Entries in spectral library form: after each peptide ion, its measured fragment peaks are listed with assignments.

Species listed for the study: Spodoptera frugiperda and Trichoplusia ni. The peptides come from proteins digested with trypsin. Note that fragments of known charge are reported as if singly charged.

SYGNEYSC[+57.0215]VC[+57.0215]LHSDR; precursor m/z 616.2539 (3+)
133.043=2 = imm C(cam)
136.076=20 = imm Y
144.670=1
147.113=2
149.935=1
172.072=9 = int. GN
175.119=7 = y1
178.087=6
178.233=5
201.125=2
216.098=1
216.192=2
223.108=100 = a2
251.103=12 = b2
265.119=2
284.089=4
290.147=2 = y2
301.114=12 = int. GNE
306.547=1
307.790=1
308.125=2 = b3
311.849=2
357.251=10
377.183=14 = y3
394.182=2 = y6^2+
401.148=2
419.155=2
439.275=2
472.748=2
514.237=22 = y4
523.732=7 = y8^2+
566.604=4
627.324=11 = y5
649.771=2
704.293=4 = y11-H2O^2+
713.799=2
787.355=39 = y6
799.837=6
814.567=2
849.393=2
849.913=2
879.481=2
886.423=22 = y7
1033.548=9
1033.560=2
1046.446=20 = y8
1133.484=82 = y9
1296.553=28 = y10
1579.638=6 = y13-NH3
1596.648=20 = y13
Match probability: 99%